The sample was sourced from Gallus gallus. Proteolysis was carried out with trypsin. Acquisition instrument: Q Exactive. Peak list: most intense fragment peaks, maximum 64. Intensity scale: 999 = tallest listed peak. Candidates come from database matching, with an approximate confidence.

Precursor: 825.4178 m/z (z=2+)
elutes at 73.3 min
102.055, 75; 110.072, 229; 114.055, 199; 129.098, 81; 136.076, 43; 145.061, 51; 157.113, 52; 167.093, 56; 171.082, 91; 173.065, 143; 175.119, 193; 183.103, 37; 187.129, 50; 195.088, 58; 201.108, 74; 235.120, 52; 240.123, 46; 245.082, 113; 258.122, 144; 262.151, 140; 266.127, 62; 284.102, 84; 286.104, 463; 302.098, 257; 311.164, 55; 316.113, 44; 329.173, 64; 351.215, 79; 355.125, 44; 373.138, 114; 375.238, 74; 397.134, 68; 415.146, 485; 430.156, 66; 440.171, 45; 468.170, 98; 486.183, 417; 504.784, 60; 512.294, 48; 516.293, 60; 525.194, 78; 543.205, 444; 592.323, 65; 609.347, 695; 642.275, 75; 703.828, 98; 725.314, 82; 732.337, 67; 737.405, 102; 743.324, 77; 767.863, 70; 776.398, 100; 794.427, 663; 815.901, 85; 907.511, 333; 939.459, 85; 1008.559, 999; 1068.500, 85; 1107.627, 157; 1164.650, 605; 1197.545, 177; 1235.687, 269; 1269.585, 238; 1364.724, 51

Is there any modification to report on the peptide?
Yes, it carries acetylation on the N-terminus.

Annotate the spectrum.
y1 175.119, y2 262.151, y3 375.238, y4 512.294, y5 609.347, y6 737.405, y7 794.427, y8 907.511, y9 1008.559, y9²⁺ 504.784, y10 1107.627, y11 1164.650, y12 1235.687, y13 1364.724, b1 114.055, b3 286.104, b4 415.146, b5 486.183, b6 543.205, b7 642.275, b8 743.324, y5-NH3 592.323, b4-H2O 397.134, b5-H2O 468.170, b6-H2O 525.194, b8-H2O 725.314, int. PH 235.120, int. GDE 302.098, int. DEA 316.113, int. GDEA 373.138, imm. E 102.055, imm. H 110.072

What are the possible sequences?
(+42.01)-AGDEAGVTLGQPHLSR
Confidence: 0.99

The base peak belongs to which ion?
m/z 1008.559 is assigned as y9, that is, the last 9 residues (TLGQPHLSR), charge 1+.